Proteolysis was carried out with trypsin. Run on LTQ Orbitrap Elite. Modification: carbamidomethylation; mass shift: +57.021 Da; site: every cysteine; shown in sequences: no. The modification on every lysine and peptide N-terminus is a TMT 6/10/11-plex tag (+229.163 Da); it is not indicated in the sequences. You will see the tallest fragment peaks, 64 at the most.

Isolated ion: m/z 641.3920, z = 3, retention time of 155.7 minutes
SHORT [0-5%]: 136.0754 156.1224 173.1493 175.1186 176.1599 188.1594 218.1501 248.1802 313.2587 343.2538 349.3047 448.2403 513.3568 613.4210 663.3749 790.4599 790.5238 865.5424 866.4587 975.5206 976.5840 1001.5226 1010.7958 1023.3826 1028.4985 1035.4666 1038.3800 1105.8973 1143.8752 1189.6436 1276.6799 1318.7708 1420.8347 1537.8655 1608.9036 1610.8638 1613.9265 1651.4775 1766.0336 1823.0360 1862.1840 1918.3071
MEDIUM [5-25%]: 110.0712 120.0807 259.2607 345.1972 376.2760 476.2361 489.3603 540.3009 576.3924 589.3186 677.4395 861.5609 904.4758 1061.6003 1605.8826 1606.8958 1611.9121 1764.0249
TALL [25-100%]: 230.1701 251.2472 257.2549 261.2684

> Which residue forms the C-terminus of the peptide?
Lysine (K)

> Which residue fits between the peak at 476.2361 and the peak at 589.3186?
Observed 113.0825, residue mass 113.0841, matched to leucine or isoleucine (L/I).

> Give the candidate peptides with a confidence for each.
DMIKDALTSLK, probability 0.99

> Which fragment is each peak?
- intact tag, 230.1701
- b1, 345.1972
- y1, 376.2760
- a2, 448.2403
- b2, 476.2361
- y2, 489.3603
- y3, 576.3924
- b3, 589.3186
- y4, 677.4395
- y5, 790.5238
- y6, 861.5609
- y7, 976.5840
- b5, 1061.6003

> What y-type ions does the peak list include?
y1, y2, y3, y4, y5, y6 and y7.

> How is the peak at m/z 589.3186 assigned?
You are looking at b3 at m/z 589.3186, which corresponds to the first 3 residues (DMI), charge 1+.

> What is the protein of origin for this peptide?
Histone H1/5 (MGAL_10B007301, A0A8B6ETA9), residues 58 to 68.